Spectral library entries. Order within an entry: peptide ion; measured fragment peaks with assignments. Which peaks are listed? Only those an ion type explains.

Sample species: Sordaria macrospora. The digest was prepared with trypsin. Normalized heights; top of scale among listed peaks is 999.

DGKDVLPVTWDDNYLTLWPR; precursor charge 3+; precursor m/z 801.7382
(175.119 m/z, 224) <y1>,
(187.144 m/z, 42) <internal LT-CO>,
(197.129 m/z, 109) <internal PV>,
(201.124 m/z, 44) <internal VT>,
(215.102 m/z, 26) <internal DV>,
(215.139 m/z, 27) <internal LT>,
(230.077 m/z, 27) <internal DN>,
(255.145 m/z, 176) <y2-NH3>,
(260.140 m/z, 112) <internal TW-CO>,
(272.171 m/z, 903) <y2>,
(280.165 m/z, 84) <internal PVT-H2O>,
(283.140 m/z, 37) <b3-H2O>,
(288.133 m/z, 92) <internal TW>,
(298.174 m/z, 133) <internal PVT>,
(301.150 m/z, 61) <b3>,
(328.186 m/z, 27) <y5-NH3^2>,
(345.103 m/z, 26) <internal DDN>,
(363.193 m/z, 54) <b7^2>,
(398.166 m/z, 55) <b4-H2O>,
(403.163 m/z, 59) <internal TWD>,
(416.180 m/z, 170) <b4>,
(440.239 m/z, 29) <y3-H2O>,
(441.226 m/z, 64) <y3-NH3>,
(458.251 m/z, 743) <y3>,
(487.251 m/z, 32) <a5>,
(515.246 m/z, 265) <b5>,
(571.337 m/z, 351) <y4>,
(599.279 m/z, 91) <internal PVTWD>,
(610.316 m/z, 100) <b6-H2O>,
(628.330 m/z, 950) <b6>,
(672.382 m/z, 999) <y5>,
(714.307 m/z, 121) <internal PVTWDD>,
(785.464 m/z, 919) <y6>,
(824.449 m/z, 273) <b8>,
(907.490 m/z, 101) <b9-H2O>,
(908.480 m/z, 66) <b9-NH3>,
(925.500 m/z, 229) <b9>,
(948.534 m/z, 340) <y7>,
(1062.567 m/z, 372) <y8>,
(1160.563 m/z, 35) <y9-NH3>,
(1177.597 m/z, 438) <y9>,
(1275.609 m/z, 96) <y10-NH3>,
(1292.624 m/z, 568) <y10>,
(1455.674 m/z, 45) <b13>,
(1461.686 m/z, 71) <y11-NH3>,
(1478.714 m/z, 135) <y11>
Estimated probability: 99%

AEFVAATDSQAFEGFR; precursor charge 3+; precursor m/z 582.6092
(143.082 m/z, 88) <internal AA>,
(143.118 m/z, 16) <internal VA-CO>,
(158.092 m/z, 43) <y1-NH3>,
(171.113 m/z, 57) <internal VA>,
(173.092 m/z, 441) <a2>,
(175.071 m/z, 16) <internal DS-CO>,
(175.119 m/z, 180) <y1>,
(185.056 m/z, 20) <internal DS-H2O>,
(191.118 m/z, 78) <internal AF-CO>,
(199.072 m/z, 16) <internal TD-H2O>,
(201.087 m/z, 612) <b2>,
(203.067 m/z, 15) <internal DS>,
(205.096 m/z, 17) <internal GF>,
(216.097 m/z, 85) <internal SQ>,
(217.081 m/z, 98) <internal TD>,
(219.113 m/z, 51) <internal AF>,
(219.149 m/z, 255) <internal FV-CO>,
(226.118 m/z, 15) <internal AAT-H2O>,
(242.149 m/z, 21) <internal VAA>,
(244.129 m/z, 26) <internal AAT>,
(247.143 m/z, 184) <internal FV>,
(249.124 m/z, 49) <internal EF-CO>,
(270.107 m/z, 53) <internal ATD-H2O>,
(277.118 m/z, 77) <internal EF>,
(287.134 m/z, 17) <internal SQA>,
(288.118 m/z, 14) <internal ATD>,
(305.158 m/z, 17) <y2-NH3>,
(318.180 m/z, 77) <internal FVA>,
(320.160 m/z, 14) <a3>,
(322.186 m/z, 32) <y2>,
(331.126 m/z, 26) <internal DSQ>,
(348.155 m/z, 427) <b3>,
(359.154 m/z, 16) <internal AATD>,
(362.183 m/z, 20) <y3-NH3>,
(379.209 m/z, 603) <y3>,
(447.221 m/z, 100) <b4>,
(490.242 m/z, 98) <y4-H2O>,
(491.231 m/z, 19) <y4-NH3>,
(508.252 m/z, 558) <y4>,
(518.263 m/z, 103) <b5>,
(589.295 m/z, 55) <b6>,
(655.320 m/z, 999) <y5>,
(691.328 m/z, 18) <y13-NH3^2>,
(726.357 m/z, 932) <y6>,
(837.380 m/z, 90) <y7-NH3>,
(854.417 m/z, 205) <y7>,
(924.411 m/z, 39) <y8-NH3>,
(941.449 m/z, 229) <y8>,
(1056.470 m/z, 110) <y9>,
(1157.514 m/z, 61) <y10>,
(1228.560 m/z, 37) <y11>
Estimated probability: 99%

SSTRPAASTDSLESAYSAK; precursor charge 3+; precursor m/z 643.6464
(141.103 m/z, 35) <internal PA-CO>,
(143.082 m/z, 23) <internal AA>,
(147.077 m/z, 53) <a2>,
(147.113 m/z, 80) <y1>,
(159.077 m/z, 20) <internal AS>,
(161.093 m/z, 11) <internal ST-CO>,
(169.097 m/z, 54) <internal PA>,
(171.077 m/z, 55) <internal ST-H2O>,
(175.071 m/z, 62) <b2>,
(189.087 m/z, 44) <internal ST>,
(201.124 m/z, 36) <y2-NH3>,
(203.066 m/z, 20) <internal DS>,
(215.138 m/z, 23) <internal LE-CO>,
(217.081 m/z, 47) <internal TD>,
(218.151 m/z, 104) <y2>,
(240.133 m/z, 13) <internal PAA>,
(243.133 m/z, 31) <internal LE>,
(258.109 m/z, 12) <b3-H2O>,
(270.145 m/z, 17) <y5^2>,
(286.104 m/z, 88) <internal STD-H2O>,
(287.170 m/z, 22) <y3-H2O>,
(304.114 m/z, 42) <internal STD>,
(305.182 m/z, 254) <y3>,
(322.140 m/z, 18) <internal SAY>,
(330.168 m/z, 12) <internal SLE>,
(336.178 m/z, 25) <b7^2>,
(370.693 m/z, 14) <b8-H2O^2>,
(379.693 m/z, 34) <b8^2>,
(432.220 m/z, 108) <b4>,
(450.239 m/z, 17) <y4-H2O>,
(468.245 m/z, 202) <y4>,
(478.725 m/z, 29) <b10-H2O^2>,
(487.730 m/z, 16) <b10^2>,
(522.243 m/z, 57) <b11-H2O^2>,
(531.250 m/z, 81) <b11^2>,
(539.282 m/z, 163) <y5>,
(543.239 m/z, 25) <internal PAASTD>,
(572.313 m/z, 14) <a6>,
(600.311 m/z, 113) <b6>,
(608.303 m/z, 21) <y6-H2O>,
(626.315 m/z, 632) <y6>,
(671.348 m/z, 422) <b7>,
(730.385 m/z, 44) <a8>,
(737.346 m/z, 162) <y7-H2O>,
(740.369 m/z, 131) <b8-H2O>,
(755.357 m/z, 999) <y7>,
(758.378 m/z, 298) <b8>,
(841.415 m/z, 68) <b9-H2O>,
(859.431 m/z, 135) <b9>,
(868.443 m/z, 239) <y8>,
(869.425 m/z, 65) <y17-NH3^2>,
(955.475 m/z, 209) <y9>,
(974.455 m/z, 398) <b10>,
(1043.477 m/z, 449) <b11-H2O>,
(1052.494 m/z, 35) <y10-H2O>,
(1061.487 m/z, 408) <b11>,
(1146.582 m/z, 27) <a12>,
(1174.562 m/z, 67) <b12>
Estimated probability: 99%